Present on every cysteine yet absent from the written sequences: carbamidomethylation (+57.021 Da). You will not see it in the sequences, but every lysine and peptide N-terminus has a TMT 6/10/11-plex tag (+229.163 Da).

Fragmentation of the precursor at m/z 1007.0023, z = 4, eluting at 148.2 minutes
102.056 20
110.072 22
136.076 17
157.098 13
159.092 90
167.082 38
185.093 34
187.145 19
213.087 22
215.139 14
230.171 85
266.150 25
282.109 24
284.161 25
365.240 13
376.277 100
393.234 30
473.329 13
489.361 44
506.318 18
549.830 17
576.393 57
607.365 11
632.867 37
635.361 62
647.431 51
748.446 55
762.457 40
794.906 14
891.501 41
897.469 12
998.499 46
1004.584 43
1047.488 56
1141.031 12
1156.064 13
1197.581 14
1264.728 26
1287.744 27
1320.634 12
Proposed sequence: YLELPPRPS[+79.9663]PESSESDWETLDPSVLEDASLK [0.99]
Modifications: phosphorylation on S9; Monoisotopic mass: 4023.9648 Da; Precursor mass error: +3.8 ppm; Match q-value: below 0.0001; From protein: Late secretory pathway protein AVL9 homolog (Avl9, Q80U56); Protein positions: 316-346; Protein's organism: Mus musculus; Stretches of unproven order: P5-R7, P8-E11, S12-D16, W17-D21, P22-V24
Identified fragments:
376.277: y1 +K
489.361: y2 +L
576.393: y3 +S
647.431: y4 +A
762.457: y5 +D
891.501: y6 +E
1004.584: y7 +L
1287.744: y10 +PSV
393.234: b1 +Y
506.318: b2 +L
635.361: b3 +E
748.446: b4 +L
549.830: b7++ +PPR
794.906: b11++
1047.488: b16++
1264.728: b9-H3PO4
632.867: b9-H3PO4++
897.469: b14-H3PO4++
998.499: b16-H3PO4++
1156.064: b18-H3PO4++
1320.634: b21-H3PO4++
365.240: a1
607.365: a3
157.098: internal PS-CO
167.082: internal PS-H2O
185.093: internal PS
187.145: internal TL-CO
213.087: internal DP
215.139: internal TL
266.150: internal PSV-H2O
284.161: internal PSV
102.056: imm(E)
136.076: imm(Y)
159.092: imm(W)
230.171: intact tag

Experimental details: Organism: Mus musculus. Experimental condition: method: TMT labelled, phosphopeptide enrichment, LC-MS/MS. The proteins were cleaved with trypsin. Precursors were fragmented using HCD.